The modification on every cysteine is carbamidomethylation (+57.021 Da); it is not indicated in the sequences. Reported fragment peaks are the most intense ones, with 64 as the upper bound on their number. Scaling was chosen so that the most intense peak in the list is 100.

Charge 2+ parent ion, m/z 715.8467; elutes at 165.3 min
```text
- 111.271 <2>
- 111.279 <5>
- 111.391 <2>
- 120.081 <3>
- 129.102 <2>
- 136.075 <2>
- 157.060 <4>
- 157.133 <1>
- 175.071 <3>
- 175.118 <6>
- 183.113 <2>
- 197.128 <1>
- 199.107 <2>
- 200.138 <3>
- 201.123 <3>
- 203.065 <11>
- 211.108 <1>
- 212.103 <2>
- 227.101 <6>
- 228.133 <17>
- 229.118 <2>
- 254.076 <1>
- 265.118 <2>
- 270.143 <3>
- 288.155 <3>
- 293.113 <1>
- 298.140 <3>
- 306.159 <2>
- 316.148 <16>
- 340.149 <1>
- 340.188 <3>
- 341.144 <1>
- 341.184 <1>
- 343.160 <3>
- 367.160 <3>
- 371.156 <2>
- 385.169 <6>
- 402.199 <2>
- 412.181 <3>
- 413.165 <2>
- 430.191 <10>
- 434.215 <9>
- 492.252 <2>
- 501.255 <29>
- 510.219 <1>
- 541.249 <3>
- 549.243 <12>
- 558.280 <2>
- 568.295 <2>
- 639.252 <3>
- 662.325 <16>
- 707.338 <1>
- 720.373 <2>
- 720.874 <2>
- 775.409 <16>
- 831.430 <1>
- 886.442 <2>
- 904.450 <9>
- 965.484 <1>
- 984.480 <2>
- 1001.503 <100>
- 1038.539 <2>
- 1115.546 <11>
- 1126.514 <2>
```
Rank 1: SDLNPELLDQMR
ID confidence: confident
Other possibilities: none
Modifications: none
Formula: C59H99N17O22S
Mass error: -5.8 ppm
Intensity explained: 84%
Peaks accounted for:
mz,ion
175.071,a2
175.118,y1
199.107,int. PE-CO
200.138,int. LN-CO
201.123,int. DL-CO
203.065,b2
212.103,int. NP
227.101,int. PE
228.133,int. LN
229.118,int. DL
288.155,a3
298.140,b3-H2O
306.159,y2
316.148,b3
340.188,int. PEL
341.144,int. NPE
343.160,int. DLN
402.199,a4
412.181,b4-H2O
413.165,b4-NH3
430.191,b4
434.215,y3
492.252,y8-H2O^2
501.255,y8^2
510.219,b5-NH3
549.243,y4
558.280,y9^2
568.295,int. PELLD
639.252,b6-NH3
662.325,y5
707.338,prec-NH3^2
775.409,y6
886.442,y7-H2O
904.450,y7
984.480,y8-NH3
1001.503,y8
1115.546,y9

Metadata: Protein digestion was performed with trypsin. Instrument and fragmentation method: Q Exactive, HCD.